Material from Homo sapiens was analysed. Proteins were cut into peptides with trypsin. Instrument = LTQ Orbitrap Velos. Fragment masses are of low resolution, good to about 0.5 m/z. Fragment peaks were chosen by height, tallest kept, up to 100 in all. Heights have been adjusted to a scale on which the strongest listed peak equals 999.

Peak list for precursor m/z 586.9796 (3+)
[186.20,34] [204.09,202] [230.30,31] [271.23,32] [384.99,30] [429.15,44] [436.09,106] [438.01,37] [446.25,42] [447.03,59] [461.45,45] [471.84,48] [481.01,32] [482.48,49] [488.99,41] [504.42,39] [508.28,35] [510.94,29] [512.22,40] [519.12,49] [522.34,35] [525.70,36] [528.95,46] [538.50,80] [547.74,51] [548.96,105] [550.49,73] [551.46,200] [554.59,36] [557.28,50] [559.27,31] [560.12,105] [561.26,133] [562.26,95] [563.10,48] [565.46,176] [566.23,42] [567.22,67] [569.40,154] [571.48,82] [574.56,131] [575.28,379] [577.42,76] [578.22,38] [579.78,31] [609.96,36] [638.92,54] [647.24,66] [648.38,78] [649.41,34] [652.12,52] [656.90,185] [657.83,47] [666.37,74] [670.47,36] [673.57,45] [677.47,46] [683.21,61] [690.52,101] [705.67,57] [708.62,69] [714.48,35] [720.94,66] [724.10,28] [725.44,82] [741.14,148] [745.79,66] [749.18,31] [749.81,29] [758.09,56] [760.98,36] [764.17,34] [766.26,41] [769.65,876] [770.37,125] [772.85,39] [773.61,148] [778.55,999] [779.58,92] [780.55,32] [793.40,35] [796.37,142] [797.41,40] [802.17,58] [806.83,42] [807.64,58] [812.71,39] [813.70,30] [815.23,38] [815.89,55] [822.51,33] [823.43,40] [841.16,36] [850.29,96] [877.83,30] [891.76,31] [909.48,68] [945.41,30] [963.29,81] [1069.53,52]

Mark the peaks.
204.09  y2 +GK
690.52  y6
850.29  y7 +C[Carbamidomethyl]
963.29  y8 +L
796.37  b7
909.48  b8 +L
1069.53  b9 +C[Carbamidomethyl]
656.90  b11 2+ +KD
778.55  b13 2+ +QD
769.65  b13-H2O 2+
797.41  b7 isotope

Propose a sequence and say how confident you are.
QGIREVILC[Carbamidomethyl]KDQDGK (high)